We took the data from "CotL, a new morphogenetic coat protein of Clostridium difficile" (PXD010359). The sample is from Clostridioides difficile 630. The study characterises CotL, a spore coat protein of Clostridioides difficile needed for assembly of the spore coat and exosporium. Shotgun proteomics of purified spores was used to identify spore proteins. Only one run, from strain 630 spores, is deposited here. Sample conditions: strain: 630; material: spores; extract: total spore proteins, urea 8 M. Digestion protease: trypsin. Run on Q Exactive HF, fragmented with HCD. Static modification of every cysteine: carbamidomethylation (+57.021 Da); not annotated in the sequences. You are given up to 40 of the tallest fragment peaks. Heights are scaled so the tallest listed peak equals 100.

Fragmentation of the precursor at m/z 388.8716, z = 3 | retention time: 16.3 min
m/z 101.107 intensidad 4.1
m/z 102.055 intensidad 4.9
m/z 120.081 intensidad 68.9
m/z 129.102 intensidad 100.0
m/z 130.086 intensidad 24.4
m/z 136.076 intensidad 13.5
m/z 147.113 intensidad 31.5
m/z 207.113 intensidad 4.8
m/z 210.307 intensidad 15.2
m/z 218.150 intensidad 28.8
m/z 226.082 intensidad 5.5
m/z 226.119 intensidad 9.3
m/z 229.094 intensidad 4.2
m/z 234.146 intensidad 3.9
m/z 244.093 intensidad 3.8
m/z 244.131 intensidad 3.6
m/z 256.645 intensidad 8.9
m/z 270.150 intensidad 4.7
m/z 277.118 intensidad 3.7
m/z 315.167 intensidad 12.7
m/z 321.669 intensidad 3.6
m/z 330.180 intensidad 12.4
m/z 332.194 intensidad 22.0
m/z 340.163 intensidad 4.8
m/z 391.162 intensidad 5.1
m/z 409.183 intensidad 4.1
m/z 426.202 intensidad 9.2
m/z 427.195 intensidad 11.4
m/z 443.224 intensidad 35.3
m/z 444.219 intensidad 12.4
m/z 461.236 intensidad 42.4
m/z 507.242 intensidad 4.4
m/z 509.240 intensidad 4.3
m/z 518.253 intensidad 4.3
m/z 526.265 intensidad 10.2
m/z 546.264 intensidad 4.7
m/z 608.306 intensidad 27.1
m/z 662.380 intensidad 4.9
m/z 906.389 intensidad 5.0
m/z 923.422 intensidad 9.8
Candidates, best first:
1) IKNNSFENAK (high)
Chemical formula: C50H81N15O17; Theoretical neutral mass: 1163.5935 Da; Error: -0.4 ppm; Share of listed intensity explained: 79%; Bond coverage: 7 of 9; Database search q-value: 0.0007; From protein: Isomerase/hydrolase (CD630_08400, Q18A35); Location: 54-63; Organism: Clostridioides difficile; Observed mass: 1163.593 Da
Identified fragments: 147.113 = y1, 218.150 = y2, 332.194 = y3, 461.236 = y4, 608.306 = y5, 923.422 = y8, 526.265 = y9^2, 129.102 = y1-H2O, 130.086 = y1-NH3, 315.167 = y3-NH3, 443.224 = y4-H2O, 906.389 = y8-NH3, 270.150 = b5-H2O^2, 226.082 = internal-EN-H2O, 229.094 = internal-NN, 244.093 = internal-EN, 277.118 = internal-FE, 391.162 = internal-FEN, 444.219 = internal-KNNS, 101.107 = imm K, 102.055 = imm E, 120.081 = imm F